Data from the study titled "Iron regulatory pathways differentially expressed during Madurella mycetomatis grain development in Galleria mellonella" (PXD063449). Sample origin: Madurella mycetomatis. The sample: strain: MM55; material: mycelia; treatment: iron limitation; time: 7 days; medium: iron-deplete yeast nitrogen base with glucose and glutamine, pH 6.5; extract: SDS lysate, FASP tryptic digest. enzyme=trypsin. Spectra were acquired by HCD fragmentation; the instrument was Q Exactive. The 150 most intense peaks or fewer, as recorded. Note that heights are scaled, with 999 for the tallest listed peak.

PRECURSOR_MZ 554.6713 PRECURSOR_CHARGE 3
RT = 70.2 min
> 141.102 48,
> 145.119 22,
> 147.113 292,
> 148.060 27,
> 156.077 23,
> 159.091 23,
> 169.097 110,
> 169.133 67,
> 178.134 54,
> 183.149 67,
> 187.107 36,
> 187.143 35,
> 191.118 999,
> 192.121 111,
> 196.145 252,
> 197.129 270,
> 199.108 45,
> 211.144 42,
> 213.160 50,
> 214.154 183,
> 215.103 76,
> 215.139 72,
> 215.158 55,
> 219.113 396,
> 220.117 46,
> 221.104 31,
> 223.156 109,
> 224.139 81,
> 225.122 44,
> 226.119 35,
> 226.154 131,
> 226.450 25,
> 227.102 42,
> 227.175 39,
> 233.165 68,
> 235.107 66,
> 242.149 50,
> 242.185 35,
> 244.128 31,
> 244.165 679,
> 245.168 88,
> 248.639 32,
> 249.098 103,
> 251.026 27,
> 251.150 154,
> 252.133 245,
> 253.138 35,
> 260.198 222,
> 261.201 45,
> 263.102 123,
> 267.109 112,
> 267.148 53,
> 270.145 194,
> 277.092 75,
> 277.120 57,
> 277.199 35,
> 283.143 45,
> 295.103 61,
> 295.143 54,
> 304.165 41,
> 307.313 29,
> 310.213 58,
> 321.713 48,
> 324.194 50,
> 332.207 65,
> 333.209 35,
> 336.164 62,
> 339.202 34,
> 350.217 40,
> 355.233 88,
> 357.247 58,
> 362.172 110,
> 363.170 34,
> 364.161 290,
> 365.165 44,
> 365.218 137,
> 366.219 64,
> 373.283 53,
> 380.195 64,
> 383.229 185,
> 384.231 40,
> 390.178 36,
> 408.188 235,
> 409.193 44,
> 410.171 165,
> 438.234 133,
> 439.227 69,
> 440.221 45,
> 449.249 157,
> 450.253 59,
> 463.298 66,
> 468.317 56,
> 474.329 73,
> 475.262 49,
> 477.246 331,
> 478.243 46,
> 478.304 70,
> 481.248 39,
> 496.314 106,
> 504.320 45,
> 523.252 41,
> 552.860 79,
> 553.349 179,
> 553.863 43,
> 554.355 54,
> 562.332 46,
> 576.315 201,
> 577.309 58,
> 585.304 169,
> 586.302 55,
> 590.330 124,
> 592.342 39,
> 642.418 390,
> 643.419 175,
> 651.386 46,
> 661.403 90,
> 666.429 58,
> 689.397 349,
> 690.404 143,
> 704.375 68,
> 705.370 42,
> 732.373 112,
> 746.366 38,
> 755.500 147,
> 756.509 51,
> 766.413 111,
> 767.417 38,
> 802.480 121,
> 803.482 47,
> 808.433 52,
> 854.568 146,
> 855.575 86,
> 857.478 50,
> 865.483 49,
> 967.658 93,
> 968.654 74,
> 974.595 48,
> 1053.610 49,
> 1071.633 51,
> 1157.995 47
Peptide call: AFLPEHLVLPATILK
P(correct): 99%
Mods: none
Chemical formula: C81H132N18O19
Calculated mass: 1660.9916 Da
Precursor error: +0.3 ppm
Share of listed intensity explained: 43%
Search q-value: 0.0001
Protein: 15-hydroxyprostaglandin dehydrogenase [NAD(+)] (MMYC01_210537, A0A175VNN1)
Position in protein: 215-229
Organism: Madurella mycetomatis
Explained peaks: y1 = 147.113, y2 = 260.198, y3 = 373.283, y3++ = 187.143, y4 = 474.329, y6 = 642.418, y6++ = 321.713, y7 = 755.500, y8 = 854.568, y9 = 967.658, y10++ = 552.860, b2 = 219.113, b7 = 808.433, y2-H2O = 242.185, a2 = 191.118, internal-PAT-H2O = 252.133, internal-PAT = 270.145, internal-VLP = 310.213, internal-HLV = 350.217, internal-PEH = 364.161, internal-EHL = 380.195, internal-LPAT = 383.229, internal-LPEH = 477.246, internal-PATIL = 496.314, internal-PEHLV = 576.315, internal-PEHLVL = 689.397, a2 M+1 = 192.121, b2 M+1 = 220.117, internal-PAT-H2O M+1 = 253.138, y2 M+1 = 261.201, internal-PEH M+1 = 365.165, internal-LPAT M+1 = 384.231, y6 M+1 = 643.419, internal-PEHLVL M+1 = 690.404, y7 M+1 = 756.509, y8 M+1 = 855.575, y9 M+1 = 968.654